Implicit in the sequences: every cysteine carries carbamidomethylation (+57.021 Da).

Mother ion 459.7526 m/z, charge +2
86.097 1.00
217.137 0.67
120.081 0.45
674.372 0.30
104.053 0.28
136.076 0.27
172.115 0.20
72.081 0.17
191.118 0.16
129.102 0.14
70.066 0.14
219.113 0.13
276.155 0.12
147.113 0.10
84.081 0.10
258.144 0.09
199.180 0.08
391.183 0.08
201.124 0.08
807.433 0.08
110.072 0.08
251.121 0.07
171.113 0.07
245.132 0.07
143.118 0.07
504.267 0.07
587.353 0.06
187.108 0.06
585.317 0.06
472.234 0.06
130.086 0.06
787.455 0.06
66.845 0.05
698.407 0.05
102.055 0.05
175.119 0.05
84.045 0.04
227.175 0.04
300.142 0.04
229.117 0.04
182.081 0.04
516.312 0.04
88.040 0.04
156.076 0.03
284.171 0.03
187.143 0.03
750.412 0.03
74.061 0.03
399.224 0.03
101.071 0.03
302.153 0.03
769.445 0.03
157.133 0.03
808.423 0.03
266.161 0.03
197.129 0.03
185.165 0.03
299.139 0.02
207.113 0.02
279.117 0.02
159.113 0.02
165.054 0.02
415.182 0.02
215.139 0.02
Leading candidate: MIGIIDEK
Est. probability: 0.99
Modified residues: none | Molecular formula: C40H71N9O13S | Calculated monoisotopic mass: 917.4892 Da | Mass error: +1.6 ppm | Share of listed intensity explained: 58% | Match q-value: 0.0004 | From protein: Ankyrin repeat protein 1 (GL50803_0014254, A8BPT0) | Position in protein: 174-181 | Precursor neutral mass: 917.491 Da
Ion assignments: {"84.045": "E-H2O immonium", "84.081": "K-NH3 immonium", "86.097": "L/I immonium", "88.040": "D immonium", "102.055": "E immonium", "104.053": "M immonium", "129.102": "y1-H2O", "130.086": "y1-NH3", "143.118": "internal-IG-CO", "147.113": "y1", "171.113": "internal-IG", "199.180": "internal-II-CO", "201.124": "internal-ID-CO", "217.137": "a2", "227.175": "internal-II", "229.117": "internal-ID", "245.132": "b2", "258.144": "y2-H2O", "276.155": "y2", "302.153": "b3", "391.183": "y3", "399.224": "internal-GIID", "504.267": "y4", "674.372": "y6", "769.445": "y7-H2O", "787.455": "y7"}

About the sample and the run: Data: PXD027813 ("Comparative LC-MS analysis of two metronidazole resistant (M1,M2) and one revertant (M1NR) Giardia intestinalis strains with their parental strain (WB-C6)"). The origin of the sample is Giardia lamblia ATCC 50803. Trophozoites grown to 80% confluence in TYI-S-33, PBS-washed pellets lysed in octyl glucopyranoside/6 M urea, reduced, alkylated, on-filter trypsin digest; label-free 150 min C18 reversed-phase gradient on Q Exactive Plus Orbitrap. The sample: material: trophozoite cells; medium: TYI-S-33; strain: WB-C6; genotype: parental, metronidazole sensitive. Protease used: trypsin. The fragmentation method was HCD, and the measurements were made on Q Exactive Plus.